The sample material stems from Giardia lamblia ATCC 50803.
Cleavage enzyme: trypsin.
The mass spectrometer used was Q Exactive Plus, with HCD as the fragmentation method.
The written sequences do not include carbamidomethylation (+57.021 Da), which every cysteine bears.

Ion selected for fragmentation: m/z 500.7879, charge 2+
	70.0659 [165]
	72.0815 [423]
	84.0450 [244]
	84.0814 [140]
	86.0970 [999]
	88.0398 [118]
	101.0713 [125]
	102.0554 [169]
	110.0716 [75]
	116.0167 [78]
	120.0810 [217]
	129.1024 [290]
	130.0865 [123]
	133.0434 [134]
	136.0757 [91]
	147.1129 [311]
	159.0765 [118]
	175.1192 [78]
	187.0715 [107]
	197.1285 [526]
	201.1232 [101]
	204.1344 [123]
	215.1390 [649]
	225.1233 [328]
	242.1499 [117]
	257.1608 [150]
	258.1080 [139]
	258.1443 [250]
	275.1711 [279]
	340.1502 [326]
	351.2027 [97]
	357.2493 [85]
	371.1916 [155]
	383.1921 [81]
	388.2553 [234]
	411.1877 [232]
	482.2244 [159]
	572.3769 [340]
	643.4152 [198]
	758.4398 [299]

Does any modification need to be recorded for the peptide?
No.

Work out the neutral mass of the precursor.
999.561 Da; that is (m/z − 1.00728) times 2.

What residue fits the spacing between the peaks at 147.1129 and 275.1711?
Between the peaks lies a gap of 128.0582, matching glutamine (Q), for which the residue mass is 128.0586.

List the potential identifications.
ELDAALIQK, secure

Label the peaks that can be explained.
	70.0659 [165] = unknown
	72.0815 [423] = unknown
	84.0450 [244] = imm E-H2O
	84.0814 [140] = imm K-NH3
	86.0970 [999] = imm L/I
	88.0398 [118] = imm D
	101.0713 [125] = imm Q
	102.0554 [169] = a1
	110.0716 [75] = unknown
	116.0167 [78] = unknown
	120.0810 [217] = unknown
	129.1024 [290] = y1-H2O
	130.0865 [123] = y1-NH3
	133.0434 [134] = unknown
	136.0757 [91] = unknown
	147.1129 [311] = y1
	159.0765 [118] = int(DA-CO)
	175.1192 [78] = unknown
	187.0715 [107] = int(DA)
	197.1285 [526] = unknown
	201.1232 [101] = unknown
	204.1344 [123] = unknown
	215.1390 [649] = a2
	225.1233 [328] = b2-H2O
	242.1499 [117] = int(IQ)
	257.1608 [150] = y2-H2O
	258.1080 [139] = int(DAA)
	258.1443 [250] = y2-NH3
	275.1711 [279] = y2
	340.1502 [326] = b3-H2O
	351.2027 [97] = unknown
	357.2493 [85] = unknown
	371.1916 [155] = int(LDAA)
	383.1921 [81] = unknown
	388.2553 [234] = y3
	411.1877 [232] = b4-H2O
	482.2244 [159] = b5-H2O
	572.3769 [340] = y5
	643.4152 [198] = y6
	758.4398 [299] = y7

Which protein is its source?
Deflagellation inducible protein (GL50803_0016263, A8BS67, Giardia intestinalis), residues 56 to 64.

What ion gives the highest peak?
The signal at m/z 86.0970 is annotated imm L/I: the immonium ion of leucine or isoleucine.

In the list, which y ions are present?
y1, y2, y3, y5, y6 and y7.